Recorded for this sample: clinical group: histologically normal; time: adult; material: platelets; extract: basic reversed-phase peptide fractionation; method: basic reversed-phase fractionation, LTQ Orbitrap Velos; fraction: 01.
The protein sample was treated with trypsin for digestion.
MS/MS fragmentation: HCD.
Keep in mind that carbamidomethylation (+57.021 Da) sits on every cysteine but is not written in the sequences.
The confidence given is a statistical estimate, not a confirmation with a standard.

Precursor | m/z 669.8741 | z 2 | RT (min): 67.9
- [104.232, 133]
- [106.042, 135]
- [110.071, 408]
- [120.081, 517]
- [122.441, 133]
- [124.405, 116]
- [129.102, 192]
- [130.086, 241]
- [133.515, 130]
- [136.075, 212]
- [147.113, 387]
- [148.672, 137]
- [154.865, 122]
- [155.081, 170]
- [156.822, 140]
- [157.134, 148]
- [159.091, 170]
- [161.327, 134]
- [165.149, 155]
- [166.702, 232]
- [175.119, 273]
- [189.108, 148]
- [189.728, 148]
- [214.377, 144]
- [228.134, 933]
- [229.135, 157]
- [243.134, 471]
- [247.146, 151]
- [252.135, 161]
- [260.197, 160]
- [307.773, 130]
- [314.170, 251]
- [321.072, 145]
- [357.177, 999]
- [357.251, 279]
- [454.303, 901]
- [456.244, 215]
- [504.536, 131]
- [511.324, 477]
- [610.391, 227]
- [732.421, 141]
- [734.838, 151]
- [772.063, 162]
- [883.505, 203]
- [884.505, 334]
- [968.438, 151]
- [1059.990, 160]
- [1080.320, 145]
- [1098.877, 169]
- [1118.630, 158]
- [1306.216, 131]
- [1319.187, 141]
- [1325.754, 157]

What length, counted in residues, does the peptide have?
Number of residues: 12.

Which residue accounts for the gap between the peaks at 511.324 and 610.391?
Here the gap is 99.067, a match for valine (V) with its residue mass of 99.068.

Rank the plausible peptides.
[+43.0058]-ALEVWSVGPPLK
Assignment confidence: confident, 99%
Not ruled out: nothing close

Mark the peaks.
mz,ion
129.102,y1-H2O
130.086,y1-NH3
147.113,y1
155.081,internal-GP
159.091,imm(W)
228.134,b2
243.134,internal-LE
252.135,internal-GPP
260.197,y2
357.177,b3
357.251,y3
454.303,y4
456.244,b4
511.324,y5
610.391,y6
883.505,y8

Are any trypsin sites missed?
It has none.

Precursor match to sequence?
Taking 669.8744 as the calculated m/z, the error equals -0.5 ppm.